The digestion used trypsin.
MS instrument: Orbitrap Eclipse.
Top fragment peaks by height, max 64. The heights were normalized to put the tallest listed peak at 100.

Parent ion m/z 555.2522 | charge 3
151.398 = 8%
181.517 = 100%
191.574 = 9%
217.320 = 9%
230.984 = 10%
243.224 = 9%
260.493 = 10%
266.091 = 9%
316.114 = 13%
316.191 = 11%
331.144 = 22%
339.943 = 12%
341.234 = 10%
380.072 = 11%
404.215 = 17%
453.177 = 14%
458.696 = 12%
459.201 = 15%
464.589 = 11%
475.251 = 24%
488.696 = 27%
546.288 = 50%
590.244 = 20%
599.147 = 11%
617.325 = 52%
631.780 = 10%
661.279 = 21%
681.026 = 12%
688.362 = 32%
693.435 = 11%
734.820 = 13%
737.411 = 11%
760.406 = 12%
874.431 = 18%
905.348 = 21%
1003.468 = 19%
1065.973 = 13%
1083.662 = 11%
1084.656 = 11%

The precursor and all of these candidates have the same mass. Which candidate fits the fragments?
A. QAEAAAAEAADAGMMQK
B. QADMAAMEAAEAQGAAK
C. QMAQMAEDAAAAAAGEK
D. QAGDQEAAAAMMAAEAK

Candidate C.

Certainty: almost certain
Annotated peaks: 404.215 (y4); 475.251 (y5); 546.288 (y6); 617.325 (y7); 688.362 (y8); 874.431 (y10); 1003.468 (y11); 331.144 (b3); 459.201 (b4); 590.244 (b5); 661.279 (b6); 905.348 (b8); 316.114 (AED internal)